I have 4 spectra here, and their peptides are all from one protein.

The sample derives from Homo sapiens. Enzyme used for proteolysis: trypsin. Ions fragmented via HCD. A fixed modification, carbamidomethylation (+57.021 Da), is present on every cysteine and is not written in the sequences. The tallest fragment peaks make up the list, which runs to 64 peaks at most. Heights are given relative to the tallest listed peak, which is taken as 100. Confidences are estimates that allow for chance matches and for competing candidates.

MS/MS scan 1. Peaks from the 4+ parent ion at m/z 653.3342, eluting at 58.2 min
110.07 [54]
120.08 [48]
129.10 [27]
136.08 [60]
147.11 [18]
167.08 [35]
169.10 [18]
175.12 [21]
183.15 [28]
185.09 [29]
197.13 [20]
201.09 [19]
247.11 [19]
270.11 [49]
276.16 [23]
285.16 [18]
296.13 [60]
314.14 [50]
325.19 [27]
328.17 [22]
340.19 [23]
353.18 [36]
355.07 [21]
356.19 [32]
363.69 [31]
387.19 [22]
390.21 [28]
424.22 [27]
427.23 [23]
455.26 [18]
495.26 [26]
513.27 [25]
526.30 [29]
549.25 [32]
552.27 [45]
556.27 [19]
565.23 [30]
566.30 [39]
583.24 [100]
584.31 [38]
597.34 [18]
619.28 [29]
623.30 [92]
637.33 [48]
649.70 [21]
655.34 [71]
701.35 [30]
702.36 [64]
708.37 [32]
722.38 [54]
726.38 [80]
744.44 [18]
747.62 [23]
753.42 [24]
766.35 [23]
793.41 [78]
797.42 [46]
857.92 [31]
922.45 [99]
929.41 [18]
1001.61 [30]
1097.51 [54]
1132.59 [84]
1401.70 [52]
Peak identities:
* 120.08 = imm F
* 129.10 = y1-H2O
* 147.11 = y1
* 167.08 = int(PS-H2O)
* 185.09 = int(PS)
* 197.13 = int(VP)
* 201.09 = b2
* 270.11 = int(PGD)
* 276.16 = y2
* 285.16 = int(AAAA)
* 296.13 = int(PSE-H2O)
* 314.14 = int(PSE)
* 340.19 = int(PLE)
* 353.18 = b4-H2O
* 387.19 = y3-H2O
* 424.22 = b5-H2O
* 495.26 = b6-H2O
* 513.27 = b6
* 552.27 = y4
* 566.30 = b7-H2O
* 583.24 = int(PSEPGD)
* 584.31 = b7
* 623.30 = y5
* 637.33 = b8-H2O
* 655.34 = b8
* 701.35 = y13++
* 708.37 = b9-H2O
* 722.38 = y6
* 726.38 = b9
* 793.41 = y7
* 797.42 = b10
* 857.92 = y16++
* 922.45 = y8
* 1132.59 = y10
* 1401.70 = y13
Proposed peptides:
#1 EAAVAAAAAAVPSEPGDPLEAVAFEEK, 0.99

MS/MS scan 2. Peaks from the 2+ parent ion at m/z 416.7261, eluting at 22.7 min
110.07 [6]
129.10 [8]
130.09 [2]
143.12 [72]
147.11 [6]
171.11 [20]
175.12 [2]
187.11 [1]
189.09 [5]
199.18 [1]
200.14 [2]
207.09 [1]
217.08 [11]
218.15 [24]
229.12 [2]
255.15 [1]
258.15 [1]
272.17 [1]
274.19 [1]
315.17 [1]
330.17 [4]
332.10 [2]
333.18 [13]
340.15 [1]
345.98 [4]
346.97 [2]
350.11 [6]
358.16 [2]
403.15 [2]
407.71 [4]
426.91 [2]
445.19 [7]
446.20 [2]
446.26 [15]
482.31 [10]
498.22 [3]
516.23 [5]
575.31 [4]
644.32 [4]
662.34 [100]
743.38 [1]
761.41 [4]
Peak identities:
* 129.10 = y1-H2O
* 130.09 = y1-NH3
* 143.12 = a2
* 147.11 = y1
* 171.11 = b2
* 187.11 = int(VS)
* 189.09 = int(SE-CO)
* 200.14 = y2-H2O
* 217.08 = int(SE)
* 218.15 = y2
* 229.12 = int(LD)
* 258.15 = b3
* 315.17 = y3-H2O
* 330.17 = int(SEL)
* 333.18 = y3
* 340.15 = int(ELD-H2O)
* 358.16 = int(ELD)
* 445.19 = int(SELD)
* 446.26 = y4
* 575.31 = y5
* 644.32 = y6-H2O
* 662.34 = y6
* 761.41 = y7
Proposed peptides:
#1 AVSELDAK, 0.99

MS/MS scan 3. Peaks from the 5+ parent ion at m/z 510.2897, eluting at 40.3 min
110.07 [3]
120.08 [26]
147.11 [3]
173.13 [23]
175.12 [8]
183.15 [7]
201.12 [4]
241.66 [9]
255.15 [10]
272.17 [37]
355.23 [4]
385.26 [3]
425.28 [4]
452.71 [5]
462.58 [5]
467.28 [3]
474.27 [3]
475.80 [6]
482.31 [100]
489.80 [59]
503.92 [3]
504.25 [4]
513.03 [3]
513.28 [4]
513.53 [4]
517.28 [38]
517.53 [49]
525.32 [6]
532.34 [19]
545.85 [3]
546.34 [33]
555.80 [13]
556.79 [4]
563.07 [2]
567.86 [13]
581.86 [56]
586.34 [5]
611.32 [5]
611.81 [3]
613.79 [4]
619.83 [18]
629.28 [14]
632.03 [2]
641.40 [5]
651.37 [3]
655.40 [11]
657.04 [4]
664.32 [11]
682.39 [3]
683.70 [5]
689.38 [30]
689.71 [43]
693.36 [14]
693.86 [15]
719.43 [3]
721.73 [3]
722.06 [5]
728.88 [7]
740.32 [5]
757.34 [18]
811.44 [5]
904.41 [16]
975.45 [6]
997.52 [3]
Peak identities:
* 110.07 = imm H
* 120.08 = imm F
* 175.12 = y1
* 241.66 = y4++
* 255.15 = y2-NH3
* 272.17 = y2
* 385.26 = y3
* 425.28 = b7++
* 462.58 = y11+++
* 474.27 = y8++
* 482.31 = y4
* 489.80 = b8++
* 546.34 = b9++
* 555.80 = y9++
* 581.86 = b10++
* 586.34 = b14+++
* 611.32 = y10-NH3++
* 619.83 = y10++
* 632.03 = b15+++
* 655.40 = b11++
* 689.38 = b17+++
* 689.71 = b17+++ isotope
* 693.36 = y11++
* 693.86 = y11++ isotope
* 719.43 = b12++
* 721.73 = b18+++
* 722.06 = b18+++ isotope
* 728.88 = y12++
Proposed peptides:
#1 (-17.03)-QRRKLIAEIAFQYRHGDPIPR, 0.99

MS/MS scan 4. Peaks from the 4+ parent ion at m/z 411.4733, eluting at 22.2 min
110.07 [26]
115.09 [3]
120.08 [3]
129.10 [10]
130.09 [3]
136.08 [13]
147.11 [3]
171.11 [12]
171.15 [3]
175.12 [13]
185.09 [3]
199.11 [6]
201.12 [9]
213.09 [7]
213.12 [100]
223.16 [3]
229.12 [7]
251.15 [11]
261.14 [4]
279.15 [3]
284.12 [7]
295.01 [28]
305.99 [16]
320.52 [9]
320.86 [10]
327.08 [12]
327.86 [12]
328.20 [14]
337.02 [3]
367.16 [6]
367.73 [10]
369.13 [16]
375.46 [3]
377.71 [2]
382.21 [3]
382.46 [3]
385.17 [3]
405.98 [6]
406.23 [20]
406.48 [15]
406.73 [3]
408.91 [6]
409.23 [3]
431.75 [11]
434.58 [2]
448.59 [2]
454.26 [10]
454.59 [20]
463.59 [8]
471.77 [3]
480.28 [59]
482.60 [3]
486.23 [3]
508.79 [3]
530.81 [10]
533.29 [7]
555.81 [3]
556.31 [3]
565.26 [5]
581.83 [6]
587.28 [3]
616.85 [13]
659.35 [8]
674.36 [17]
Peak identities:
* 120.08 = imm F
* 171.11 = a2
* 175.12 = y1
* 199.11 = b2
* 284.12 = int(PDA)
* 320.52 = y8+++
* 320.86 = y8+++ isotope
* 328.20 = int(QAK)
* 367.73 = y6++
* 385.17 = int(TPDA)
* 431.75 = y7++
* 471.77 = y8-NH3++
* 480.28 = y8++
* 530.81 = y9++
* 565.26 = b6-H2O
* 616.85 = y11++
* 674.36 = y12++
Proposed peptides:
#1 PTPDATTPQAKGFRR, 0.99

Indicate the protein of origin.
Tyrosine 3-monooxygenase (TH, P07101).

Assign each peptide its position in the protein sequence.
PTPDATTPQAKGFRR (2-16), AVSELDAK (17-24), EAAVAAAAAAVPSEPGDPLEAVAFEEK (81-107), QRRKLIAEIAFQYRHGDPIPR (232-252).

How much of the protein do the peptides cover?
They cover 13% of the protein, 71 of its 528 residues.